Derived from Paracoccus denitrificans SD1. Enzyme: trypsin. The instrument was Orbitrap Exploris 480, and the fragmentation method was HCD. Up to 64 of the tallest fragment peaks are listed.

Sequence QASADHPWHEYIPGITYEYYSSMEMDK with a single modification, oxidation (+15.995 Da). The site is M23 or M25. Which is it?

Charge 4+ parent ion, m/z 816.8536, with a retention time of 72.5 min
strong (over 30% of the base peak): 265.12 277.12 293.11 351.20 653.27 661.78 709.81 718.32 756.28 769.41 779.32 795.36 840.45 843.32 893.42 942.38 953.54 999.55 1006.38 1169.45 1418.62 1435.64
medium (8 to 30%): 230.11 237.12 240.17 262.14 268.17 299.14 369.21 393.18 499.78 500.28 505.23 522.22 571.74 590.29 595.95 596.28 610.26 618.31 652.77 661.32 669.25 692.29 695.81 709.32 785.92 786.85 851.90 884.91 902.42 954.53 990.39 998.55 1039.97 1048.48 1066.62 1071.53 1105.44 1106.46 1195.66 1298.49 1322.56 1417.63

The modification resides on M23; written in full, QASADHPWHEYIPGITYEYYSSM[Oxidation]EMDK. Modification at M23 explains y(3)+ at 393.18 and y(4)+ at 522.22; modification at M25 does not.

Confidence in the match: 98%
Peak labels: internal ASA (230.11) | internal TY-CO (237.12) | y(2)+ (262.14) | internal TY (265.12) | internal IPG (268.17) | internal EY (293.11) | internal PGIT (369.21) | y(3)+ (393.18) | y(4)+ (522.22) | b(10)-NH3++ (571.74) | b(6)+ (610.26) | b(11)-H2O++ (652.77) | b(11)-NH3++ (653.27) | b(11)++ (661.78) | y(5)+ (669.25) | y(6)-CH4SO+ (692.29) | b(12)-H2O++ (709.32) | b(12)-NH3++ (709.81) | b(12)++ (718.32) | y(6)+ (756.28) | y(7)-CH4SO+ (779.32) | b(14)-NH3++ (786.85) | b(14)++ (795.36) | y(7)+ (843.32) | b(15)++ (851.90) | b(16)-H2O++ (893.42) | b(16)++ (902.42) | y(8)-CH4SO+ (942.38) | y(8)+ (1006.38) | b(18)-NH3++ (1039.97) | b(18)++ (1048.48) | y(9)-CH4SO+ (1105.44) | y(9)+ (1169.45) | y(10)+ (1298.49) | b(11)+ (1322.56) | b(12)-H2O+ (1417.63) | b(12)-NH3+ (1418.62) | b(12)+ (1435.64)